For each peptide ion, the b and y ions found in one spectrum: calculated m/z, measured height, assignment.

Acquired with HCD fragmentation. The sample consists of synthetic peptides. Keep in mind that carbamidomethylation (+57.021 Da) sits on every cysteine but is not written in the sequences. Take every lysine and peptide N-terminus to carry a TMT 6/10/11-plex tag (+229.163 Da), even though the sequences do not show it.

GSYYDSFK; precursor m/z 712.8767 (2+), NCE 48
(287.192,629) = b1
(374.224,999) = b2
(376.276,549) = y1
(523.344,160) = y2
(537.287,490) = b3
(610.376,320) = y3
(700.350,130) = b4
(725.403,80) = y4
(815.377,549) = b5
(888.466,30) = y5
(902.409,50) = b6

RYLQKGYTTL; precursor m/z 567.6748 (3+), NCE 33
(132.102,500) = y1
(233.150,999) = y2
(602.882,250) = b6 2+
(684.414,500) = b7 2+
(734.937,500) = b8 2+

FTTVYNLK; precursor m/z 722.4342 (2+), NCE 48
(376.276,749) = y1
(377.239,909) = b1
(478.286,759) = b2
(489.360,360) = y2
(579.334,999) = b3
(603.403,240) = y3
(678.402,430) = b4
(766.466,190) = y4
(841.466,150) = b5
(865.534,40) = y5
(955.509,110) = b6
(966.582,30) = y6
(1067.630,20) = y7